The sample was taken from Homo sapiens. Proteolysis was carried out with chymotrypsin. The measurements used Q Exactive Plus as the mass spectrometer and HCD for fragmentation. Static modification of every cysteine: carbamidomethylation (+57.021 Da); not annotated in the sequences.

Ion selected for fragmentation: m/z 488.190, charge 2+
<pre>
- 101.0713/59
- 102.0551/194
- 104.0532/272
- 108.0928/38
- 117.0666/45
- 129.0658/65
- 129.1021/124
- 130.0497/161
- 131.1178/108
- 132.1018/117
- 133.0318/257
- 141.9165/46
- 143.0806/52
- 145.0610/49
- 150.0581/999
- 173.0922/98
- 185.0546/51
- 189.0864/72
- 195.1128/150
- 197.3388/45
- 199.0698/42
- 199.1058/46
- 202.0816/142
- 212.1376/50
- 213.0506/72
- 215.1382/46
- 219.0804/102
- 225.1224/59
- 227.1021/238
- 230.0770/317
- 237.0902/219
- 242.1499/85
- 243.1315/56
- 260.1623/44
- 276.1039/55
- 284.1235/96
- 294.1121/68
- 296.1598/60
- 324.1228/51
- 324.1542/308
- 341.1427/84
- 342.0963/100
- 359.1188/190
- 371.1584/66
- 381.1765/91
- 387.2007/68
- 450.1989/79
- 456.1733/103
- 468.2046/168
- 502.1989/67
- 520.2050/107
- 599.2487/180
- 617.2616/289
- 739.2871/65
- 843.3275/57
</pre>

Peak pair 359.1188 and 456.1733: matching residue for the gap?
The gap equals 97.0545 and corresponds to proline (P), which has a residue mass of 97.0528.

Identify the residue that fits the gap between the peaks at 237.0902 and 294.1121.
Between the peaks lies a gap of 57.0219, matching glycine (G), for which the residue mass is 57.0215.

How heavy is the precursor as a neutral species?
Neutral mass = 2 × (m/z − 1.00728) = 974.365 Da.

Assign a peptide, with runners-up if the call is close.
NDEPPEGSM (0.99)

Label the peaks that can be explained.
- 150.06: y1
- 230.08: b2
- 324.15: int(EPP)
- 617.26: y6
- 104.05: immonium M
- 227.10: int(EP)
- 237.09: y2
- 102.06: immonium E
- 359.12: b3
- 599.25: y6-H2O
- 195.11: int(PP)
- 202.08: a2
- 520.21: y5
- 456.17: b4
- 219.08: y2-H2O
- 342.10: b3-NH3
- 284.12: int(PEG)
- 381.18: int(PPEG)
- 213.05: b2-NH3
- 294.11: y3
- 502.20: y5-H2O
- 371.16: int(PEGS)
- 739.29: b7
- 843.33: y8-H2O
- 276.10: y3-H2O
- 145.06: int(GS)
- 199.11: int(EP-CO)
- 117.07: int(GS-CO)

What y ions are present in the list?
y1, y2, y3, y5 and y6.

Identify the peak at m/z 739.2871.
The m/z 739.2871 peak is b7, meaning the first 7 residues (NDEPPEG), charge 1+.